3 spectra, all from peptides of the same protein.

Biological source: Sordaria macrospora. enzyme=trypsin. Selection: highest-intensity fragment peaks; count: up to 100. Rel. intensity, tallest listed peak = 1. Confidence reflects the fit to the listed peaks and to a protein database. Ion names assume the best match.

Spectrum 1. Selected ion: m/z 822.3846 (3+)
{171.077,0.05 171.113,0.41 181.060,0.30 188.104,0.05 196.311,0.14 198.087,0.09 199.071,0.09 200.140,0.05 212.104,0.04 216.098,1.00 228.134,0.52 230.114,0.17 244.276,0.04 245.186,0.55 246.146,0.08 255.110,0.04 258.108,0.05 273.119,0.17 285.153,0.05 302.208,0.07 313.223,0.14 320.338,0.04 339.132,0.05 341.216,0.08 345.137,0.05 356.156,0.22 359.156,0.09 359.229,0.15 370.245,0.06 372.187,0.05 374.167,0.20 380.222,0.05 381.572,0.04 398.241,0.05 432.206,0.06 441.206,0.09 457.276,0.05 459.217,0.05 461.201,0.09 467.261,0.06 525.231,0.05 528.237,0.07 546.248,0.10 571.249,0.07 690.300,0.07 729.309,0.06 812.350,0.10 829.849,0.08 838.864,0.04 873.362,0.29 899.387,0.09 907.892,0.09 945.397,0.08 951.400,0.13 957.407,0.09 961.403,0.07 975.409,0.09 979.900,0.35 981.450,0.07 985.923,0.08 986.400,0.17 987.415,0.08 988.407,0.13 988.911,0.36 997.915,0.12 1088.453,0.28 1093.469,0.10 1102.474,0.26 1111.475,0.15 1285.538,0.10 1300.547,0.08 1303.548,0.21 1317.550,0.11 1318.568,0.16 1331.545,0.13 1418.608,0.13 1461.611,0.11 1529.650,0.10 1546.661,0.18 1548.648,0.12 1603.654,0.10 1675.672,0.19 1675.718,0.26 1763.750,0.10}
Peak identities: 245.186 y2+ | 302.208 y3+ | 359.229 y4+ | 216.098 b2+ | 273.119 b3+ | 374.167 b4+ | 461.201 b5+ | 690.300 b7+ | 951.400 b10+ | 1088.453 b11+ | 1317.550 b13+ | 1418.608 b14+ | 1546.661 b15+ | 1675.718 b16+ | 341.216 y4-H2O+ | 198.087 b2-H2O+ | 199.071 b2-NH3+ | 255.110 b3-H2O+ | 356.156 b4-H2O+ | 571.249 b6-H2O+ | 1300.547 b13-NH3+ | 1529.650 b15-NH3+ | 829.849 b16-NH3++ | 873.362 b17-NH3++ | 988.407 b20-H2O++ | 988.911 b20-NH3++ | 1102.474 b23-NH3++ | 188.104 a2+ | 171.113 int(GL) | 212.104 int(QT-H2O) | 228.134 int(GLG) | 230.114 int(QT) | 258.108 int(QE) | 285.153 int(GLGG) | 345.137 int(QES) | 359.156 int(TQE) | 459.217 int(TQTQ)
Sequence: SQGTSQTSSSHTQTQESSSGLGGLL
Estimated probability: 99%
Other possibilities: none found

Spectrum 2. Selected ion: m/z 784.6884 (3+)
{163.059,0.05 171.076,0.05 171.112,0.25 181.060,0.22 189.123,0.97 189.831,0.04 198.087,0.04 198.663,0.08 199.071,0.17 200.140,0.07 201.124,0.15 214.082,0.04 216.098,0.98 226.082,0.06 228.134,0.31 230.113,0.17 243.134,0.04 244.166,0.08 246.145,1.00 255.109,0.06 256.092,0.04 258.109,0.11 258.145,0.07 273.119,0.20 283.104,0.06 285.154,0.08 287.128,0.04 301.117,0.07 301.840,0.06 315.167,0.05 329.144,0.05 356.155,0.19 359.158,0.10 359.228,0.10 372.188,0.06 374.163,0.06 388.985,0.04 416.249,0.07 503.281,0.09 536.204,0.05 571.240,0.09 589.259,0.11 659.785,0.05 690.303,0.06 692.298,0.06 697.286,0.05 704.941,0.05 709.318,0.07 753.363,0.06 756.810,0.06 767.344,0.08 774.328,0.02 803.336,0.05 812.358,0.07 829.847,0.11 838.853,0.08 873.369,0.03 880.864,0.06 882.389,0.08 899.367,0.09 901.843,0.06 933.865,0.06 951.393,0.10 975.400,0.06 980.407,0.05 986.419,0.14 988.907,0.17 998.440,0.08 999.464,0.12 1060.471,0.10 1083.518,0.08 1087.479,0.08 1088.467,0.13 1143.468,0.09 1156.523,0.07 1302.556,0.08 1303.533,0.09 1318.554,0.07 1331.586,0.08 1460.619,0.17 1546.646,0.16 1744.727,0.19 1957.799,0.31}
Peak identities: 189.123 y2+ | 246.145 y3+ | 359.228 y4+ | 416.249 y5+ | 503.281 y6+ | 216.098 b2+ | 273.119 b3+ | 374.163 b4+ | 589.259 b6+ | 690.303 b7+ | 951.393 b10+ | 1088.467 b11+ | 171.112 y2-H2O+ | 228.134 y3-H2O+ | 1060.471 y22-NH3++ | 198.087 b2-H2O+ | 199.071 b2-NH3+ | 255.109 b3-H2O+ | 256.092 b3-NH3+ | 356.155 b4-H2O+ | 571.240 b6-H2O+ | 829.847 b16-NH3++ | 1744.727 b17-H2O+ | 873.369 b17-NH3++ | 988.907 b20-NH3++ | 230.113 int(QT) | 258.109 int(QE) | 258.145 int(SGL) | 285.154 int(GLGG) | 315.167 int(SGLG) | 359.158 int(TQE)
Sequence: SQGTSQTSSSHTQTQESSSGLGGL
Estimated probability: 99%
Other possibilities: none found

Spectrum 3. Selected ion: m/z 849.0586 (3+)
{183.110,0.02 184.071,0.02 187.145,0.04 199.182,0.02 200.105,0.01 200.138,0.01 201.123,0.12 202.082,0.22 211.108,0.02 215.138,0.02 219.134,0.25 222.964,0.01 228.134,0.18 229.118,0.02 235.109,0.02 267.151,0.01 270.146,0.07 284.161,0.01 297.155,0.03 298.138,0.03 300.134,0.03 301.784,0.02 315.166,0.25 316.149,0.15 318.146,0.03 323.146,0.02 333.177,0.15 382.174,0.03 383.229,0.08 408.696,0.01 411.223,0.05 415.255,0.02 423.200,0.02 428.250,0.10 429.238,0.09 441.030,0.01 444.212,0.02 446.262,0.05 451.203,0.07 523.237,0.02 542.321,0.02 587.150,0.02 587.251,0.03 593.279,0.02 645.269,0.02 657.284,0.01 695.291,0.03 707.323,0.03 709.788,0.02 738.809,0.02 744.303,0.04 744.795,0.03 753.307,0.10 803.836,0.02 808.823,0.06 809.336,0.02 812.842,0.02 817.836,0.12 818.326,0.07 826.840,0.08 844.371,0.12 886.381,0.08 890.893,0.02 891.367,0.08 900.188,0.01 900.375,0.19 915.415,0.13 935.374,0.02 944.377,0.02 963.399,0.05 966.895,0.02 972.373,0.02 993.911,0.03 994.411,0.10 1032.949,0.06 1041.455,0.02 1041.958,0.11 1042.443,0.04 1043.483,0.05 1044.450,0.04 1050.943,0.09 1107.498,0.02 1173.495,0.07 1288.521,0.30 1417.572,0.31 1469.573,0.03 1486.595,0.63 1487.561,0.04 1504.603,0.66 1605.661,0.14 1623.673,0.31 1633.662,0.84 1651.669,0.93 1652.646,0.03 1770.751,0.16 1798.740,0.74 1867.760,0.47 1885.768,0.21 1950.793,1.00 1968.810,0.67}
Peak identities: 219.134 y2+ | 333.177 y3+ | 446.262 y4+ | 200.105 b3+ | 451.203 b5+ | 593.279 b7+ | 707.323 b8+ | 844.371 b9+ | 915.415 b10+ | 1044.450 b11+ | 1173.495 b12+ | 587.251 b12++ | 1288.521 b13+ | 1417.572 b14+ | 1504.603 b15+ | 1651.669 b16+ | 1798.740 b17+ | 1885.768 b18+ | 993.911 b19++ | 201.123 y2-H2O+ | 315.166 y3-H2O+ | 316.149 y3-NH3+ | 428.250 y4-H2O+ | 429.238 y4-NH3+ | 542.321 y5-NH3+ | 1107.498 y20-H2O++ | 1486.595 b15-H2O+ | 1487.561 b15-NH3+ | 744.303 b15-NH3++ | 1633.662 b16-H2O+ | 817.836 b16-NH3++ | 891.367 b17-NH3++ | 1867.760 b18-H2O+ | 1968.810 b19-H2O+ | 1041.455 b20-H2O++ | 1623.673 a16+ | 1770.751 a17+ | 184.071 int(NS-H2O) | 187.145 int(TI-CO) | 200.138 int(LN-CO) | 202.082 int(NS) | 215.138 int(TI) | 228.134 int(LN) | 235.109 int(SF) | 323.146 int(ANH) | 382.174 int(SFF) | 415.255 int(STIL)
Sequence: GAANHAANHAEEDESFFSTILNSL
Estimated probability: 99%
Other possibilities: none found

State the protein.
DUF7721 domain-containing protein (SMACR_00186, A0A8S9A4J2).

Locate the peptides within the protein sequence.
GAANHAANHAEEDESFFSTILNSL (77-100), SQGTSQTSSSHTQTQESSSGLGGL (217-240), SQGTSQTSSSHTQTQESSSGLGGLL (217-241).

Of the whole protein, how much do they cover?
Of 249 residues, they cover 49 (20%).